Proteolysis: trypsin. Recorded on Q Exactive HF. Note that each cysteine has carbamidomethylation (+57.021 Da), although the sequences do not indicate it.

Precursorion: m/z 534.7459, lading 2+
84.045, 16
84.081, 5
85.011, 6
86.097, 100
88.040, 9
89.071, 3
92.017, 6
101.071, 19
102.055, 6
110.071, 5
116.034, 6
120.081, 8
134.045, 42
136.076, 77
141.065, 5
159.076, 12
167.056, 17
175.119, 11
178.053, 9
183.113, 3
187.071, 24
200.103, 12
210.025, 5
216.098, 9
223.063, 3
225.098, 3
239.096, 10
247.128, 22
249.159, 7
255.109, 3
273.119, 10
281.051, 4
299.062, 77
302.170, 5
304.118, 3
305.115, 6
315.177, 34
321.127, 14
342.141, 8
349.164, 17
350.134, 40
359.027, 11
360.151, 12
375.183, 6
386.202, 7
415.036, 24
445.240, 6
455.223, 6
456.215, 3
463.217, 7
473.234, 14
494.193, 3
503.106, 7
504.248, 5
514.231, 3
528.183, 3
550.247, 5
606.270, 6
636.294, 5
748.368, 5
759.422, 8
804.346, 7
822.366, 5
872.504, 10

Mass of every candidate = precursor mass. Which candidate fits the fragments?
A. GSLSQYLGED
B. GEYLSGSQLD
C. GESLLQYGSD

B, namely GEYLSGSQLD. Matched b and y ions: 3 for A, 9 for B and 2 for C.

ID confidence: confident, 99%
Fragment matches: 84.045 imm. E-H2O, 86.097 imm. L/I, 88.040 imm. D, 101.071 imm. Q, 102.055 imm. E, 116.034 y1-H2O, 134.045 y1, 136.076 imm. Y, 159.076 a2, 187.071 b2, 216.098 SQ internal, 247.128 y2, 255.109 GSQ-H2O internal, 273.119 GSQ internal, 350.134 b3, 360.151 SGSQ internal, 375.183 y3, 386.202 GSQL internal, 463.217 b4, 550.247 b5, 606.270 y6, 804.346 b8-H2O, 822.366 b8